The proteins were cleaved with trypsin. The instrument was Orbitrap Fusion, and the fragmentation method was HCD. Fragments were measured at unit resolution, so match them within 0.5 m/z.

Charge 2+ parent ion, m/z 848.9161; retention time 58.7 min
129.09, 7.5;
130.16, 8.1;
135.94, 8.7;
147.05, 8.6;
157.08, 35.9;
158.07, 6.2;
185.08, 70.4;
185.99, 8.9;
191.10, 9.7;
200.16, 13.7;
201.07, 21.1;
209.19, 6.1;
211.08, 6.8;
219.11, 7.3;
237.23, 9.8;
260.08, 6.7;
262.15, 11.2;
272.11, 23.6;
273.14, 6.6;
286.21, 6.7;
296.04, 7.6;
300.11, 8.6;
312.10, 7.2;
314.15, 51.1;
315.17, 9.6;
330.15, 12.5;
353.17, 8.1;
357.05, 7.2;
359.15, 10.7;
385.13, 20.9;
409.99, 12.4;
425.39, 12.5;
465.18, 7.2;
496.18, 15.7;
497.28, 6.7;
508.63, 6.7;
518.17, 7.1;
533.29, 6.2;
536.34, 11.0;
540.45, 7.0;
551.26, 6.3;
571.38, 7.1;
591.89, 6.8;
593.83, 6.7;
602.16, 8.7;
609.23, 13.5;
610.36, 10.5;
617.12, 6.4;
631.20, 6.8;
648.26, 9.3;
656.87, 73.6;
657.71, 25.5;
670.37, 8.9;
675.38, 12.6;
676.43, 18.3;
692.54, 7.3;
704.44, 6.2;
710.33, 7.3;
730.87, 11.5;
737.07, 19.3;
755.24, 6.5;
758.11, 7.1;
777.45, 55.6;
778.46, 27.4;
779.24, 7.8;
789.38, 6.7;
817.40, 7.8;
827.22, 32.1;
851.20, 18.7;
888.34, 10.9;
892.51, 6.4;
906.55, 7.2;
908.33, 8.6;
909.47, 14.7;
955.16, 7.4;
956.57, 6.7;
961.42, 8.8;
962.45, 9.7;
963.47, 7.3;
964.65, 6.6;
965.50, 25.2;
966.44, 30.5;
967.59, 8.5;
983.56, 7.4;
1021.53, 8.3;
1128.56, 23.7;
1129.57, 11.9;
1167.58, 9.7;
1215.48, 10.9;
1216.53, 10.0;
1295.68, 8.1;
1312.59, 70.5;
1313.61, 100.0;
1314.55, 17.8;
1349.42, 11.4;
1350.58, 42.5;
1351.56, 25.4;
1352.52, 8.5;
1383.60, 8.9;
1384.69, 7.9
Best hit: LAEAPSYGMPALAYDK
ID confidence: confident, 99%
Other possibilities: none close
Formula: C77H117N17O24S; Calculated mass: 1695.8178 Da; Mass error: -0.1 ppm; Backbone bonds with an ion: 12 of 15; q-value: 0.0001; Neutral mass: 1695.818 Da; Order not shown by the fragments: L1-A2, P10-A11, A13-Y14
Explained peaks: 129.09 y1-18; 130.16 y1-17; 135.94 imm Y; 147.05 y1; 157.08 a2; 185.08 b2; 262.15 y2; 286.21 a3; 296.04 b3-18; 314.15 b3; 385.13 b4; 465.18 b5-17; 496.18 y4; 497.28 y4 isotope; 551.26 b6-18; 609.23 y5; 656.87 y12(2+); 692.54 y13(2+); 704.44 a7; 777.45 y7; 778.46 y7 isotope; 789.38 b8; 908.33 y8; 965.50 y9; 1128.56 y10; 1129.57 y10 isotope; 1215.48 y11; 1216.53 y11 isotope; 1312.59 y12; 1383.60 y13; 1384.69 y13 isotope